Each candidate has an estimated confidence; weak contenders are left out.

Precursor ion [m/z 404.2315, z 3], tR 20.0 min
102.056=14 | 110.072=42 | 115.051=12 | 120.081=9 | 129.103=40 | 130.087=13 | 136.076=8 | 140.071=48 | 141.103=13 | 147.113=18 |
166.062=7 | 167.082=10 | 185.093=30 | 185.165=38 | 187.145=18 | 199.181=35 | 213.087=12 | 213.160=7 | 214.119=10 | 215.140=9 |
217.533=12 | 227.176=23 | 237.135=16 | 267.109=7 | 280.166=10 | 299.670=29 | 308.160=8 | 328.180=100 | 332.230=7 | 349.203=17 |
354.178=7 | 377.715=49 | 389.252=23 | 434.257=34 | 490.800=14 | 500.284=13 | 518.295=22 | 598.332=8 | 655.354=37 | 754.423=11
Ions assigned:
y1 +K: 147.113
y2 +K(+114.04): 389.252
y3 +E: 518.295
y4 +H: 655.354
y4(2+): 328.180
y5 +V: 754.423
y5(2+): 377.715
y6(2+) +L: 434.257
y7(2+) +L: 490.800
y1-H2O: 129.103
y1-NH3: 130.087
y3-H2O: 500.284
b2-H2O: 213.087
a1: 102.056
internal LV-CO: 185.165
internal TL-CO: 187.145
internal LL-CO: 199.181
internal LV: 213.160
internal TL: 215.140
internal LL: 227.176
internal VH: 237.135
internal HE: 267.109
Imm-H: 110.072
ID: ETLLVHEK(+114.04)K, near certain
Mods: a diglycine remnant of ubiquitin on K8 | Formula: C53H91N15O17 | Backbone bonds with an ion: 7 of 8 | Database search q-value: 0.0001 | Precursor neutral mass: 1209.673 Da

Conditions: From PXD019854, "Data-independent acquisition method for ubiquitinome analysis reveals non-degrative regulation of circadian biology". The biological source of the sample is Homo sapiens. Conditions of this sample: strain: U2OS; material: cells; treatment: MG132 (proteasome inhibitor); dose: 10 µM; time: 4 h; medium: DMEM with 10% fetal bovine serum; extract: diGly (K-ε-GG) antibody enrichment; fraction: pool P2. The sample was digested using trypsin. Instrument = Q Exactive; fragmentation = HCD.